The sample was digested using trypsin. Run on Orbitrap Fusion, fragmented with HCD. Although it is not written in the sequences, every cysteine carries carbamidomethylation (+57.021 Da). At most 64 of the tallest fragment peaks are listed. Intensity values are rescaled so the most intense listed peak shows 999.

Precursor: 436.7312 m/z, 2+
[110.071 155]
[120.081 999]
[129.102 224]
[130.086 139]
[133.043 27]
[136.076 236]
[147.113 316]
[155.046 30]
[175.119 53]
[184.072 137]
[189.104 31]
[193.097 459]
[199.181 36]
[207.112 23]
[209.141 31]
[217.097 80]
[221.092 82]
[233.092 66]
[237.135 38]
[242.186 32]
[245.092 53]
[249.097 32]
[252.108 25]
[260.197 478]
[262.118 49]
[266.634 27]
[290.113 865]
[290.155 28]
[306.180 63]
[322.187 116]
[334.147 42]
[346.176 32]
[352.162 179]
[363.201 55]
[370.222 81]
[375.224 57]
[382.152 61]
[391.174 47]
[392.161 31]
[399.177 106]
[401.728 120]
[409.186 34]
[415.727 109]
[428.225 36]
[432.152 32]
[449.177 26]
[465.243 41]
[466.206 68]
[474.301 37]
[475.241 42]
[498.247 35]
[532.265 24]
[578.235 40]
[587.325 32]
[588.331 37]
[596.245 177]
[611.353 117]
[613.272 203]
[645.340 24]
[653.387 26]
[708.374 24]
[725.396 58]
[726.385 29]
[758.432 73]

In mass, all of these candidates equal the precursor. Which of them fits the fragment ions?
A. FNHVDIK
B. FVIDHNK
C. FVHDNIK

Option A, FNHVDIK. Compare the matched b and y ions: 11 for A, 3 for B and 5 for C.

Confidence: probable, 90%
Assigned peaks:
147.113: y1
260.197: y2
375.224: y3
611.353: y5
306.180: y5(2+)
725.396: y6
363.201: y6(2+)
262.118: b2
399.177: b3
498.247: b4
613.272: b5
129.102: y1-H2O
130.086: y1-NH3
242.186: y2-H2O
708.374: y6-NH3
245.092: b2-NH3
382.152: b3-NH3
596.245: b5-NH3
428.225: precursor-NH3(2+)
209.141: HV-CO internal
237.135: HV internal
252.108: NH internal
352.162: HVD internal
465.243: HVDI internal
466.206: NHVD internal
110.071: immonium H
120.081: immonium F